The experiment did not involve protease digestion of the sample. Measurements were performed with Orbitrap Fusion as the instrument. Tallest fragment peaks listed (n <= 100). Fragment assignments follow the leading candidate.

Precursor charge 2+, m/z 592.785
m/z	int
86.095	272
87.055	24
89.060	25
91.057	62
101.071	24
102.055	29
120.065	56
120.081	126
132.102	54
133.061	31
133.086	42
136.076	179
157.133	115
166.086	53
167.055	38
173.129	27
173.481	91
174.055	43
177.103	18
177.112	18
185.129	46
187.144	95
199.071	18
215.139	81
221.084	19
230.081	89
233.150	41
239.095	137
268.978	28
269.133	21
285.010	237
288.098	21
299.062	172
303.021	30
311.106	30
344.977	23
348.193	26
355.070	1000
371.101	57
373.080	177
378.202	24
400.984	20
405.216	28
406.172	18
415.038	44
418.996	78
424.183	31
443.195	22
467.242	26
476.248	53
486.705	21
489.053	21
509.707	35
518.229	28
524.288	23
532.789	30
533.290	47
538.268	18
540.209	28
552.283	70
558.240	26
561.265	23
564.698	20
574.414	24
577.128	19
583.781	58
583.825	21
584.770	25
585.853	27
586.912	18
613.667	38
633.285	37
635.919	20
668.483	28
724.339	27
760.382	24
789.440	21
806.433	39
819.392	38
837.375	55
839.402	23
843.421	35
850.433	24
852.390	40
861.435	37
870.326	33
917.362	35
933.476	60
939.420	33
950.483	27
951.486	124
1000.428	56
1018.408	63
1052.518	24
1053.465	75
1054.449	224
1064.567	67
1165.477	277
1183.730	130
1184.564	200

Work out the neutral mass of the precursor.
The calculation (m/z − 1.00728) × 2 returns 1183.555 Da.

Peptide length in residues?
11 residues in total.

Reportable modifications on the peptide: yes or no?
None.

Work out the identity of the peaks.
{"86.095": "imm. L/I", "87.055": "imm. N", "101.071": "imm. Q", "120.081": "imm. F", "132.102": "y1", "136.076": "imm. Y", "157.133": "a2", "185.129": "b2", "348.193": "b3", "405.216": "b4", "524.288": "a5", "552.283": "b5", "583.781": "precursor-H2O(2+)", "633.285": "y6", "724.339": "b7", "837.375": "y8", "852.390": "b8", "939.420": "b9", "1000.428": "y9", "1053.465": "b10", "1184.564": "precursor"}

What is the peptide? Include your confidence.
AIYGFGDQSNL, probability 99%